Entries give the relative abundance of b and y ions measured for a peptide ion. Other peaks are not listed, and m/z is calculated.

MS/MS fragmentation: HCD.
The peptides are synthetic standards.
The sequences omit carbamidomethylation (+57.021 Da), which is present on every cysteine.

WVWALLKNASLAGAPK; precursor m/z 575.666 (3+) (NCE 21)
* 244.166	30 = y2
* 286.155	200 = b2
* 372.224	50 = y4
* 443.261	70 = y5
* 472.234	20 = b3
* 478.780	30 = y10++
* 506.292	10 = b8++
* 535.322	40 = y11++
* 541.811	20 = b9++
* 543.271	20 = b4
* 556.345	50 = y6
* 585.327	30 = b10++
* 591.864	70 = y12++
* 627.382	180 = y13++
* 643.377	60 = y7
* 656.355	20 = b5
* 677.388	20 = b12++
* 720.422	999 = y14++
* 769.440	30 = b6
* 769.956	90 = y15++
* 828.457	40 = y9

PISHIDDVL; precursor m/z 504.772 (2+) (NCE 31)
* 132.102	370 = y1
* 211.144	40 = b2
* 231.170	60 = y2
* 332.177	190 = b6++
* 389.690	999 = b7++
* 435.235	160 = b4
* 439.224	30 = b8++
* 548.319	100 = b5
* 663.346	80 = b6
* 778.373	709 = b7
* 798.399	20 = y7
* 877.441	150 = b8

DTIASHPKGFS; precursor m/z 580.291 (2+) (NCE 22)
* 106.050	40 = y1
* 217.082	350 = b2
* 253.118	60 = y2
* 310.140	40 = y3
* 330.166	360 = b3
* 380.193	60 = y7++
* 401.203	320 = b4
* 415.711	270 = y8++
* 438.235	60 = y4
* 454.235	40 = b9++
* 472.253	819 = y9++
* 488.235	110 = b5
* 522.777	430 = y10++
* 527.769	719 = b10++
* 535.287	919 = y5
* 625.294	390 = b6
* 672.346	350 = y6
* 722.347	10 = b7
* 759.378	689 = y7
* 830.416	999 = y8
* 850.442	140 = b8
* 907.463	60 = b9
* 943.500	240 = y9
* 1054.532	50 = b10

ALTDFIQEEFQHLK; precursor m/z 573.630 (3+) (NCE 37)
* 147.113	270 = y1
* 185.128	939 = b2
* 260.197	350 = y2
* 286.176	140 = b3
* 336.695	40 = y5++
* 397.256	999 = y3
* 401.203	50 = b4
* 525.314	300 = y4
* 529.767	100 = y8++
* 548.271	50 = b5
* 586.309	90 = y9++
* 659.843	50 = y10++
* 672.383	559 = y5
* 717.357	30 = y11++
* 767.880	20 = y12++
* 801.425	519 = y6
* 930.468	879 = y7
* 1058.526	669 = y8
* 1171.611	240 = y9
* 1318.679	60 = y10
* 1433.706	30 = y11

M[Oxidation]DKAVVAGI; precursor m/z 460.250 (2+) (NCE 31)
* 132.102	839 = y1
* 189.123	999 = y2
* 260.160	130 = y3
* 263.070	60 = b2
* 391.165	80 = b3
* 462.202	270 = b4
* 561.270	509 = b5
* 660.339	340 = b6
* 731.376	140 = b7
* 788.397	190 = b8

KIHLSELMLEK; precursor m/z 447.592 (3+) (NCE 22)
* 147.113	601 = y1
* 246.668	92 = b4++
* 260.644	133 = y4++
* 276.155	184 = y2
* 290.184	398 = b5++
* 317.186	153 = y5++
* 354.706	316 = b6++
* 379.245	530 = b3
* 389.239	601 = y3
* 411.248	510 = b7++
* 425.223	163 = y7++
* 476.768	163 = b8++
* 481.765	173 = y8++
* 492.329	143 = b4
* 520.280	999 = y4
* 533.310	143 = b9++
* 550.294	184 = y9++
* 597.831	204 = b10++
* 606.836	336 = y10++
* 633.364	632 = y5
* 708.404	204 = b6
* 762.407	489 = y6
* 821.488	204 = b7
* 849.439	398 = y7
* 952.528	112 = b8

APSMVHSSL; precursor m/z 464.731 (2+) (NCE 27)
* 132.102	30 = y1
* 169.097	150 = b2
* 219.134	50 = y2
* 256.129	30 = b3
* 306.166	20 = y3
* 355.668	20 = b7++
* 380.687	10 = y7++
* 399.184	40 = b8++
* 429.213	999 = y8++
* 443.225	90 = y4
* 486.238	10 = b5
* 542.293	60 = y5
* 623.297	30 = b6
* 673.334	80 = y6
* 710.329	10 = b7
* 760.366	450 = y7
* 797.361	20 = b8
* 857.419	90 = y8

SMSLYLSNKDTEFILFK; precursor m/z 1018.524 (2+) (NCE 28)
* 147.113	270 = y1
* 219.080	150 = b2
* 294.181	999 = y2
* 306.112	360 = b3
* 407.265	809 = y3
* 419.196	280 = b4
* 520.349	230 = y4
* 582.259	310 = b5
* 667.418	110 = y5
* 671.356	50 = y11++
* 685.319	390 = b12++
* 695.343	220 = b6
* 727.898	210 = y12++
* 758.853	549 = b13++
* 782.375	50 = b7
* 796.460	50 = y6
* 809.430	440 = y13++
* 815.395	290 = b14++
* 865.972	280 = y14++
* 871.937	80 = b15++
* 897.508	210 = y7
* 909.488	509 = y15++
* 945.471	40 = b16++
* 1012.535	300 = y8
* 1139.540	190 = b10
* 1140.630	200 = y9
* 1240.588	40 = b11
* 1254.673	280 = y10
* 1341.705	879 = y11
* 1369.630	260 = b12
* 1454.789	440 = y12
* 1516.699	200 = b13
* 1617.852	200 = y13
* 1629.783	180 = b14
* 1742.867	120 = b15

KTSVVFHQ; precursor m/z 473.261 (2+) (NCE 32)
* 147.076	385 = y1
* 230.150	86 = b2
* 284.135	999 = y2
* 400.227	71 = b7++
* 416.250	128 = b4
* 431.204	528 = y3
* 515.319	57 = b5
* 530.272	243 = y4
* 629.341	114 = y5
* 662.387	171 = b6
* 716.373	571 = y6
* 817.420	556 = y7

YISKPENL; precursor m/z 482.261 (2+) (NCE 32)
* 132.102	100 = y1
* 246.145	130 = y2
* 277.155	90 = b2
* 295.171	20 = b5++
* 364.187	20 = b3
* 375.187	30 = y3
* 472.240	999 = y4
* 492.282	10 = b4
* 600.335	70 = y5
* 687.367	689 = y6
* 718.377	20 = b6
* 800.451	110 = y7
* 832.420	30 = b7

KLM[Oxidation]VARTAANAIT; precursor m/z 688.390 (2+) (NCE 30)
* 120.066	20 = y1
* 233.150	60 = y2
* 242.186	20 = b2
* 389.222	20 = b3
* 479.779	20 = b9++
* 488.290	20 = b4
* 536.800	190 = b10++
* 572.319	999 = b11++
* 628.861	519 = b12++
* 817.453	10 = y8
* 887.513	10 = b8
* 888.490	40 = y9
* 958.550	20 = b9
* 987.558	30 = y10
* 1072.593	20 = b10
* 1134.594	40 = y11
* 1143.630	130 = b11
* 1247.678	30 = y12

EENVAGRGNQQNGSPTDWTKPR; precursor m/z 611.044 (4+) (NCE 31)
* 175.119	200 = y1
* 259.092	160 = b2
* 272.172	280 = y2
* 344.200	120 = y5++
* 373.135	200 = b3
* 401.714	80 = y6++
* 472.204	80 = b4
* 500.764	999 = y8++
* 544.280	160 = y9++
* 572.791	280 = y10++
* 629.812	240 = y11++
* 633.645	280 = y17+++
* 657.324	799 = y18+++
* 687.394	160 = y5
* 690.347	160 = y19+++
* 728.362	160 = y20+++
* 756.363	80 = b7
* 771.376	80 = y21+++
* 802.421	120 = y6
* 903.468	120 = y7
* 985.483	120 = y18++
* 1000.521	599 = y8

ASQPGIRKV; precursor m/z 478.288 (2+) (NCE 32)
* 118.086	10 = y1
* 159.076	40 = b2
* 287.135	20 = b3
* 335.224	150 = y6++
* 402.282	20 = y3
* 442.769	20 = y8++
* 572.388	80 = y5
* 669.441	999 = y6
* 797.499	40 = y7